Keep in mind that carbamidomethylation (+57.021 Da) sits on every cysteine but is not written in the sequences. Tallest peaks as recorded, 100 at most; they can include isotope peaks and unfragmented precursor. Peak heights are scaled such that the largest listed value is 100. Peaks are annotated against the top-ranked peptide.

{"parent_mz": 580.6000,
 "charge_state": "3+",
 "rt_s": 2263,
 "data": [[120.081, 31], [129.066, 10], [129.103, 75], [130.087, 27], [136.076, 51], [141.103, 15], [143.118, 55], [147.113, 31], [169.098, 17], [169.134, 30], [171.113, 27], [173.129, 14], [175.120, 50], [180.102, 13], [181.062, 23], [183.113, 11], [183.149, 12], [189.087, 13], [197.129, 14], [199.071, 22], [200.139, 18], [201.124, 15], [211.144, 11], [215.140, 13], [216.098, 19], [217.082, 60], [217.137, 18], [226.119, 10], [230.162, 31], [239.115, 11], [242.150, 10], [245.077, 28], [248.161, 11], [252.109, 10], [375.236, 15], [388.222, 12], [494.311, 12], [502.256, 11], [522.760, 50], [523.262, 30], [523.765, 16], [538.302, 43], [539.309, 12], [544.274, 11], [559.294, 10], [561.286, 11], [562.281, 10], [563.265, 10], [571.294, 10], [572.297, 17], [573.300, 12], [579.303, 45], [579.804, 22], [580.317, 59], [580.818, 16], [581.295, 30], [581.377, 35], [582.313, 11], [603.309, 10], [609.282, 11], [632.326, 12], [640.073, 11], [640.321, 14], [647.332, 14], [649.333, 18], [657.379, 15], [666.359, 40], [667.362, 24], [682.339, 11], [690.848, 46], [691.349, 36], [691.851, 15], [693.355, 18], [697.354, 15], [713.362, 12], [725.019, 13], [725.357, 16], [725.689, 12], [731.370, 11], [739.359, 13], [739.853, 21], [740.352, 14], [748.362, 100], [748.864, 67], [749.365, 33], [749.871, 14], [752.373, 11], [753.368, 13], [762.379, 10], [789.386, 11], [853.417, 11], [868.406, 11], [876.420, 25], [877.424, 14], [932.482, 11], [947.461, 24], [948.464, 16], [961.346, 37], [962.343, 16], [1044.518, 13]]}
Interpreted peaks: {"175.120": "y1 +R", "375.236": "y3 +SI", "538.302": "y4 +Y", "666.359": "y5 +Q", "647.332": "y11++", "690.848": "y12++ +S", "748.362": "y13++ +D", "245.077": "b2 +DE", "961.346": "b9", "649.333": "y5-NH3", "682.339": "y12-NH3++", "739.359": "y13-H2O++", "739.853": "y13-NH3++", "217.082": "a2", "136.076": "imm(Y)", "539.309": "y4 isotope", "667.362": "y5 isotope", "691.349": "y12++ isotope", "691.851": "y12++ 2nd isotope", "740.352": "y13-NH3++ isotope", "748.864": "y13++ isotope", "749.365": "y13++ 2nd isotope", "749.871": "y13++ 3rd isotope", "962.343": "b9 isotope"}
Best match: DEDSGRDGEIQYSIR [99%]
Molecular formula: C70H110N22O30; Share of listed intensity explained: 36%; Cleavages seen: 8 of 14; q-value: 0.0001

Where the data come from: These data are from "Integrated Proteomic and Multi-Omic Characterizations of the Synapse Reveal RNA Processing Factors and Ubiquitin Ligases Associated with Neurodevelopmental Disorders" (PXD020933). Species listed for the study: Homo sapiens and Mus musculus. Sample conditions: strain: hiPSC-derived induced neurons; material: induced neurons; time: 3 weeks; extract: postsynaptic density fraction. The digest was prepared with trypsin. Acquisition details: instrument Q Exactive, fragmentation HCD.